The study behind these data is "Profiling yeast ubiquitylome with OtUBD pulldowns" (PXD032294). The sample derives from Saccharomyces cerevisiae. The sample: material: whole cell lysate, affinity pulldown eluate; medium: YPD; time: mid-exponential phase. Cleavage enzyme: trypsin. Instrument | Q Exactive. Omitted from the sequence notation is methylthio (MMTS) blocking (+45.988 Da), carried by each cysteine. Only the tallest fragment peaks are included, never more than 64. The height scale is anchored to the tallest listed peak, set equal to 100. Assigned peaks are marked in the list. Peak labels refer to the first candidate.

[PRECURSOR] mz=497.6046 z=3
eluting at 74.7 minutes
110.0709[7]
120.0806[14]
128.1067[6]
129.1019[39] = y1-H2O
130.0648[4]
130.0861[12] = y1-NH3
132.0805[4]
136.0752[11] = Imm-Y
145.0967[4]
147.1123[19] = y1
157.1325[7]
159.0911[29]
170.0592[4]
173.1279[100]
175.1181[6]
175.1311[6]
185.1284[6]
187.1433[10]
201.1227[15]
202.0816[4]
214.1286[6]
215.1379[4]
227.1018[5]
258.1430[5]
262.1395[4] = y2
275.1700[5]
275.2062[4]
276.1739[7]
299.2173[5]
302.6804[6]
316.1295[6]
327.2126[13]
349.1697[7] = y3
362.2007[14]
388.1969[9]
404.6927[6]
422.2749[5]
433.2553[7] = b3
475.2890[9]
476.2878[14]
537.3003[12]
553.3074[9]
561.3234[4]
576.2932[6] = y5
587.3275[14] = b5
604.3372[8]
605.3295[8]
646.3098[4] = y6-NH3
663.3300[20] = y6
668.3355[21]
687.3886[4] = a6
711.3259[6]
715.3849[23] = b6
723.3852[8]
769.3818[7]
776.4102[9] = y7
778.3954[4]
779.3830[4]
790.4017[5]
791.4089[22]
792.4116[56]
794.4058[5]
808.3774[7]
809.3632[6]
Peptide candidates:
* IRYPGQISNLSDK, probability 99%
Modified residues: none
Formula: C65H107N19O21
Monoisotopic mass: 1489.7889 Da
Error: +2.1 ppm
Share of listed intensity explained: 25%
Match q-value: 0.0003
From protein: Uncharacterized membrane protein YGL140C (YGL140C, P53120)
Position in protein: 958-970
Observed mass: 1489.792 Da
Probably mixed in: GRIPEDTWDFKK [z=3] - b2 = 214.13, y2 = 275.21, b3 = 327.21, y3 = 422.27, y4 = 537.30, b5 = 553.31, b6 = 668.34, b7 = 769.38